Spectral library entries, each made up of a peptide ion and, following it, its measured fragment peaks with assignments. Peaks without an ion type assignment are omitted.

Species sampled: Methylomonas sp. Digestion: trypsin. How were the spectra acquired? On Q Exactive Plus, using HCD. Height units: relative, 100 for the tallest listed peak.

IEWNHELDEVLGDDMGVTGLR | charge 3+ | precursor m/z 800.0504
102.056 = 12 immonium E
104.054 = 8 immonium M
110.072 = 18 immonium H
143.118 = 17 internal LG-CO
158.094 = 6 y1-NH3
159.091 = 15 immonium W
171.113 = 9 internal LG
173.128 = 8 internal VT-CO
175.119 = 23 y1
183.114 = 7 internal VT-H2O
185.166 = 7 internal VL-CO
201.123 = 8 internal VT
213.161 = 6 internal VL
215.139 = 14 a2
243.134 = 13 b2
245.076 = 8 internal DE
286.142 = 7 internal LGD
288.084 = 7 internal GDD
345.224 = 12 y3
429.249 = 7 y4-NH3
446.273 = 25 y4
519.240 = 10 b8(2+)
545.341 = 12 y5
583.758 = 9 b9(2+)
602.363 = 53 y6
680.314 = 8 b5
733.404 = 43 y7
809.357 = 16 b6
848.428 = 30 y8
922.440 = 12 b7
963.455 = 23 y9
1002.461 = 7 y10-H2O
1020.477 = 100 y10
1037.466 = 24 b8
1133.561 = 32 y11
1149.493 = 5 b9-NH3
1166.513 = 59 b9
1265.579 = 27 b10
Posterior probability: 0.99